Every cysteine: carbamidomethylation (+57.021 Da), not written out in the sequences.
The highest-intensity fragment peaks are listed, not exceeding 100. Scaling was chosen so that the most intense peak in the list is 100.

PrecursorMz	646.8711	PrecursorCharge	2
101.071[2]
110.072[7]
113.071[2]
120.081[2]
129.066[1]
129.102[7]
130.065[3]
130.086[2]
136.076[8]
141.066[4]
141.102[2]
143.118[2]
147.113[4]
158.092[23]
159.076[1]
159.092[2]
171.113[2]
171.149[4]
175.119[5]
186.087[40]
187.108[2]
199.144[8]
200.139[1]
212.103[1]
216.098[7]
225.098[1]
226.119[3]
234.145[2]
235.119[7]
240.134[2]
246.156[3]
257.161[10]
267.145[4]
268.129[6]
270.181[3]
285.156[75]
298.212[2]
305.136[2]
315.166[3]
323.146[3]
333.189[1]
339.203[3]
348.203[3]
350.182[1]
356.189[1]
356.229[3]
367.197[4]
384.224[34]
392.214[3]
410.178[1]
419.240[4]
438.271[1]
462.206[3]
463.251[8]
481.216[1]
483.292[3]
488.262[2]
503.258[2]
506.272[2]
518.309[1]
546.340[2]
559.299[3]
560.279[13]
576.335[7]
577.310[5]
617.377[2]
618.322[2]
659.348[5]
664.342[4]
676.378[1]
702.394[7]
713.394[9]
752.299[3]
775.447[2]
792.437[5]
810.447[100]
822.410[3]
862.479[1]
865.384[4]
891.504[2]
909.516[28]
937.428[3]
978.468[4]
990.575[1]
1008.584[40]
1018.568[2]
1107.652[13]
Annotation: 147.11 -> y1 +K, 234.15 -> y2 +S, 392.21 -> y4 +SA, 463.25 -> y5 +A, 576.34 -> y6 +I, 713.39 -> y7 +H, 810.45 -> y8 +P, 909.52 -> y9 +V, 1008.58 -> y10 +V, 1107.65 -> y11 +V, 186.09 -> b2 +NA, 285.16 -> b3 +V, 384.22 -> b4 +V, 483.29 -> b5 +V, 129.10 -> y1-H2O, 130.09 -> y1-NH3, 792.44 -> y8-H2O, 891.50 -> y9-H2O, 990.58 -> y10-H2O, 267.15 -> b3-H2O, 268.13 -> b3-NH3, 367.20 -> b4-NH3, 158.09 -> a2, 257.16 -> a3, 356.23 -> a4, 141.07 -> internal-AS-H2O, 143.12 -> internal-AV-CO, 159.08 -> internal-AS, 171.11 -> internal-AV, 171.15 -> internal-VV-CO, 199.14 -> internal-VV, 235.12 -> internal-PH, 270.18 -> internal-AVV, 298.21 -> internal-VVV, 348.20 -> internal-PHI, 419.24 -> internal-PHIA, 506.27 -> internal-PHIAS, 577.31 -> internal-PHIASA, 110.07 -> imm H
Best match: NAVVVPHIASASK (confidence 0.99)
Modified residues: none; Calculated mass: 1291.7248 Da; Residues the ladder does not order: N1-A2, S10-A11

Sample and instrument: The sample was sourced from Nicotiana benthamiana. Sample conditions: material: leaf; extract: streptavidin-enriched biotinylated proteins; treatment: biotin labelling; method: Q Exactive HF, top7; pooled peak list. Digested with trypsin. Charge deconvolution was applied to those fragments whose charge was readable.